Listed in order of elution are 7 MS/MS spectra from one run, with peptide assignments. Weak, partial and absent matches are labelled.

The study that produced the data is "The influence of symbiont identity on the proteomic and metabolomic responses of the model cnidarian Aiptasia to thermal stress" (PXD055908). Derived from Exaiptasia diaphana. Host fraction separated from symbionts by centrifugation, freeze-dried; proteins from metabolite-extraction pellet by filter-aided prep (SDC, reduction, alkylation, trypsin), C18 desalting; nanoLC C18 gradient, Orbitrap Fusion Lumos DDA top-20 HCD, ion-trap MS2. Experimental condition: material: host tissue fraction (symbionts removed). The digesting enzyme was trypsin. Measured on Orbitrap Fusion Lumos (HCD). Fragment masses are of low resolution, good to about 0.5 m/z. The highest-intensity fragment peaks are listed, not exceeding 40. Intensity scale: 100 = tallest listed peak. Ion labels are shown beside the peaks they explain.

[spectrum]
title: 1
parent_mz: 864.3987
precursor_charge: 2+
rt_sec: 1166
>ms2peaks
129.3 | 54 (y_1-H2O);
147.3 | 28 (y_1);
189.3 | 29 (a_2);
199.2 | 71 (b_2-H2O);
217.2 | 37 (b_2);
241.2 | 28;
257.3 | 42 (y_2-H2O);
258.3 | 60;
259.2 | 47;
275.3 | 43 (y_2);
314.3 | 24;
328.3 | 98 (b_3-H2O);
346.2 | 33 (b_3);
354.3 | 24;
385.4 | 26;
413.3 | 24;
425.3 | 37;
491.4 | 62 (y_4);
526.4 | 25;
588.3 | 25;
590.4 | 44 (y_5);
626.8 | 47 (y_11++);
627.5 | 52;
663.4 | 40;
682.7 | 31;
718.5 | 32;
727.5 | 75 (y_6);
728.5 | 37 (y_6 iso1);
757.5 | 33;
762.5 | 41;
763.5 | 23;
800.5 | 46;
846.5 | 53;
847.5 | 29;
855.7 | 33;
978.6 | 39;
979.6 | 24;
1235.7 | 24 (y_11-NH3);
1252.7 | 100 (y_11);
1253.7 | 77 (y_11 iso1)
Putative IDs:
1) DTEEPSNNIHVTDQK as its M+1 isotope (prob. 0.99)
Chemical formula: C70H111N21O30
Theoretical neutral mass: 1725.7806 Da
Bonds covered: 8 of 14
Protein match: Ras-related protein Rab-10 (A0A913XR21)
Residues: 178-192

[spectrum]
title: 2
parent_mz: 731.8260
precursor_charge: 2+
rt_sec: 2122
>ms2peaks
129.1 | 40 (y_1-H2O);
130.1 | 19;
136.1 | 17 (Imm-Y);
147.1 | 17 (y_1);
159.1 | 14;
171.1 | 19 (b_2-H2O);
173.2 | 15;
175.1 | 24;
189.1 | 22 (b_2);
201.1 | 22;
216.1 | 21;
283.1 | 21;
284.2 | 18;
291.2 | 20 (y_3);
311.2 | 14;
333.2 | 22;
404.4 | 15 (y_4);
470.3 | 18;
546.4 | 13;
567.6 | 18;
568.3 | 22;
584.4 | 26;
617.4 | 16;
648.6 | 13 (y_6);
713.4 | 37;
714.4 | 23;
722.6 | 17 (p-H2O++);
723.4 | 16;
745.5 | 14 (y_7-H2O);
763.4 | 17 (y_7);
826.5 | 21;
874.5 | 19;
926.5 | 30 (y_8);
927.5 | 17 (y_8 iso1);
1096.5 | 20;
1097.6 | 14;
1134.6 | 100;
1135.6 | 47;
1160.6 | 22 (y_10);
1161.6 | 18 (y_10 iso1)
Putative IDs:
1) STISM(ox)YDEDLSGK as its M+1 isotope (prob. 0.99)
Chemical formula: C60H96N14O26S
Theoretical neutral mass: 1460.6341 Da
Bonds covered: 8 of 12

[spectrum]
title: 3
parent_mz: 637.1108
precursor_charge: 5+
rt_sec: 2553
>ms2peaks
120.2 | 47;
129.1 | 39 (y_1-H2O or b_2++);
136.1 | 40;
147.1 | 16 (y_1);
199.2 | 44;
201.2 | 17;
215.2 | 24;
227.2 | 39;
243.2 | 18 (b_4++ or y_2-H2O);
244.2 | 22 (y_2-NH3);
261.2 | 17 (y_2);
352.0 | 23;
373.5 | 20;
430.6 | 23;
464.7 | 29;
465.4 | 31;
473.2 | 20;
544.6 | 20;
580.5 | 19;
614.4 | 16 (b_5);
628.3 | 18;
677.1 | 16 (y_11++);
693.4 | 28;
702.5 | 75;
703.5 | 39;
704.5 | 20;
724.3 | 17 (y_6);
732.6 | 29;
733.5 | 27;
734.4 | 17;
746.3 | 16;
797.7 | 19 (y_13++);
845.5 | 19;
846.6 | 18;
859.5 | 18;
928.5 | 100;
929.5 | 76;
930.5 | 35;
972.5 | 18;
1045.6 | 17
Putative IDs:
1) KQVEEQC(cam)AELEDQLQEEQNKVNHLNK as its M+1 isotope (prob. 0.90)
Chemical formula: C131H214N40O50S
Theoretical neutral mass: 3179.5153 Da
Bonds covered: 6 of 25

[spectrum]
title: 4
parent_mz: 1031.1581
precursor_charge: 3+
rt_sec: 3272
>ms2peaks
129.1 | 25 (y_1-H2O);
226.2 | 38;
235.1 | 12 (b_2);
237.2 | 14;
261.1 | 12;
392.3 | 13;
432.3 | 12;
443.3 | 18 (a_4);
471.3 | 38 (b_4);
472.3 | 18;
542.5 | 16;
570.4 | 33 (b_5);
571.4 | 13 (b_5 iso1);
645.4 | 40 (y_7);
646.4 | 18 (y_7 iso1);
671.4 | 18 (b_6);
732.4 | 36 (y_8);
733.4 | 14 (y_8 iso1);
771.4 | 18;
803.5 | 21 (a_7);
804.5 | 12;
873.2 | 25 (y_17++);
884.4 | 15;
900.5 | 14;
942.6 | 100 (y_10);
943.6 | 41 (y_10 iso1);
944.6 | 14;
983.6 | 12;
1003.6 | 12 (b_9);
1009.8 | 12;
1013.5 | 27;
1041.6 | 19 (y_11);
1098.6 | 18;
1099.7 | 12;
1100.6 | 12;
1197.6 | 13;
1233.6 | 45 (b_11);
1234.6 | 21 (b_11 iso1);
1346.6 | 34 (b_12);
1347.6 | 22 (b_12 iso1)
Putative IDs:
1) YAVHVTC(cam)GDDDIPKSPFM(ox)VPISPAGDASK as its M+1 isotope (prob. 0.90)
Chemical formula: C135H208N34O45S2
Theoretical neutral mass: 3089.4474 Da
Bonds covered: 11 of 28

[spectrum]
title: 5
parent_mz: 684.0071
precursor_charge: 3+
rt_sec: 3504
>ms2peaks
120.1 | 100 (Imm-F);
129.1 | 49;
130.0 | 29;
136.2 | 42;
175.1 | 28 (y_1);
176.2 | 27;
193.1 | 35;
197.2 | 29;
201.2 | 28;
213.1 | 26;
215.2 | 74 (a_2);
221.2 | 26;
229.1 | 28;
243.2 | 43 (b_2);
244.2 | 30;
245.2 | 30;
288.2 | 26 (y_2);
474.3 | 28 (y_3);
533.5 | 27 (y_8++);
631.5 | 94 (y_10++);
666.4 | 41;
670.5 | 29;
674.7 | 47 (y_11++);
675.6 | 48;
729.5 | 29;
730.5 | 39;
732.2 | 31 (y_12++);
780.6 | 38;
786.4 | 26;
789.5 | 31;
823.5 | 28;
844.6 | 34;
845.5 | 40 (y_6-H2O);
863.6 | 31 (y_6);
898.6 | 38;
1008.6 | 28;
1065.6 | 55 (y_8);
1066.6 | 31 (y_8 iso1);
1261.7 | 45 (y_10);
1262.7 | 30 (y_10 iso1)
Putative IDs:
1) ELTENNSPVSDFNKWLR as its M+1 isotope (prob. 0.99)
Chemical formula: C90H137N25O30
Theoretical neutral mass: 2047.9963 Da
Bonds covered: 9 of 16
Protein match: GST C-terminal domain-containing protein (A0A913XD48)
Residues: 95-111

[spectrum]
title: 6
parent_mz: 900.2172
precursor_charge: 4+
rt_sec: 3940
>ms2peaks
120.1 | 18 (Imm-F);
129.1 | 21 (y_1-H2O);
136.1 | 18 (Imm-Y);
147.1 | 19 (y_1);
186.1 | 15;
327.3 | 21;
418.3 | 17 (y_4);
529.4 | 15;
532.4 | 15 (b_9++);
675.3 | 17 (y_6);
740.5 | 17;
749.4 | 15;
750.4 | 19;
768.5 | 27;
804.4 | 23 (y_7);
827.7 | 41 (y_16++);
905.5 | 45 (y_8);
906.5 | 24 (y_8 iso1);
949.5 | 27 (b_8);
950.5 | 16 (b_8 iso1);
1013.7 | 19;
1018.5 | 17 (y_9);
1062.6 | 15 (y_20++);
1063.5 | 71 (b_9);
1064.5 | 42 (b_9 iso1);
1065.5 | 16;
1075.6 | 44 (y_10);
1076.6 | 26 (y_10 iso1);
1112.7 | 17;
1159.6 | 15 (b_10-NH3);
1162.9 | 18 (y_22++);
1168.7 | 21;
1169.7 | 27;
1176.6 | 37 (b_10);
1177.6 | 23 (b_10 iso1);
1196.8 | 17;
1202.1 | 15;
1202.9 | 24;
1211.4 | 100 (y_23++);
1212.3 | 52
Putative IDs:
1) SNLKLDYDNIPTVVFSHPPIGTIGLTEEQAAEK as its M+1 isotope (prob. 0.90)
Chemical formula: C161H254N40O53
Theoretical neutral mass: 3595.8410 Da
Bonds covered: 13 of 32
Protein match: Glutathione-disulfide reductase (A0A913X0Z9)
Residues: 235-267

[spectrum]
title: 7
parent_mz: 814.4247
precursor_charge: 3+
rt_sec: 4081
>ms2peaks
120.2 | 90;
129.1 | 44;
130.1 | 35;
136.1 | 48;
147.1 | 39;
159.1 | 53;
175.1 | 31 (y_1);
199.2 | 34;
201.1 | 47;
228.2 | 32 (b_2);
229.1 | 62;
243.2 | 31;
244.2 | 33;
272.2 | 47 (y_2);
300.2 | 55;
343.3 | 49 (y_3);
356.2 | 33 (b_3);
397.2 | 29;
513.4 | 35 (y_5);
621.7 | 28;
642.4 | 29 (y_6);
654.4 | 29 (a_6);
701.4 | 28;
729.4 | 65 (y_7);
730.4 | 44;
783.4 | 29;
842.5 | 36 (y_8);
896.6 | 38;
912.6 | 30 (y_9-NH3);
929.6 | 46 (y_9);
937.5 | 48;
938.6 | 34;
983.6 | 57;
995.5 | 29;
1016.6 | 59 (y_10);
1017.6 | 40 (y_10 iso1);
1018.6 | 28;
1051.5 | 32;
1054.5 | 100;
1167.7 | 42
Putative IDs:
1) INQVINDLDQASLSSISEGLAPR as its M+1 isotope (prob. 0.50)
2) INQVIN(deam)DLDQASLSSISEGLAPR (prob. 0.35)
3) INQVINDLDQ(deam)ASLSSISEGLAPR (prob. 0.10)
Protein match: Talin (A0A913YQ65)
Residues: 1690-1712